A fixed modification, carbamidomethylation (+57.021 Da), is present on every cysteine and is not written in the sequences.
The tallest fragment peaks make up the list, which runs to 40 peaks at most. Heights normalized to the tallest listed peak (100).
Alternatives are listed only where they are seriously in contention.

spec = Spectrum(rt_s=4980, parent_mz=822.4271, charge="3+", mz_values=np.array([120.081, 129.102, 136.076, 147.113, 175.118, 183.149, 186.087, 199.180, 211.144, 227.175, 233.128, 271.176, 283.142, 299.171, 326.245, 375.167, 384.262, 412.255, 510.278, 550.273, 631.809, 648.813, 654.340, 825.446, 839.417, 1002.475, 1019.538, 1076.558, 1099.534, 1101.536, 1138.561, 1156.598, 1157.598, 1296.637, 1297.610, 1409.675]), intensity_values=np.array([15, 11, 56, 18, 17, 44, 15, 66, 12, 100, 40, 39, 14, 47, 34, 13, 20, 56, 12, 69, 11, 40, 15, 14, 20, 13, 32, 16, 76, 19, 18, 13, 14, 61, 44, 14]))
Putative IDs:
  AGGILISGSAAGNSPIPYNATYAATK	90%
Elemental formula: C109H173N29O36
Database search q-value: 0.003
Neutral mass: 2464.259 Da
Residues the ladder does not order: A1-G3, I6-S14, P15-I16, N19-A20, T21-T25
Interpreted peaks:
129.102,y1-H2O
136.076,immonium Y
147.113,y1
186.087,b3
271.176,a4
299.171,b4
375.167,int(PYN)
384.262,a5
412.255,b5
550.273,y10 2+
654.340,y6
839.417,y8
1002.475,y9
1099.534,y10
1156.598,b14
1157.598,b14 isotope

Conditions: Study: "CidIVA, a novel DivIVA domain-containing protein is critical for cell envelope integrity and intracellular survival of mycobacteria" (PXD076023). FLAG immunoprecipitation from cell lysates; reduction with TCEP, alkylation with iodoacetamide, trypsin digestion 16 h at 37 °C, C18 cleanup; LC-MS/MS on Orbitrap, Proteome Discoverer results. Experimental condition: organism: Mycobacterium smegmatis; material: cell lysate immunoprecipitate; treatment: anti-FLAG pull-down; time: 12 h growth. The sample was digested using trypsin. Recorded with HCD fragmentation (instrument: orbitrap).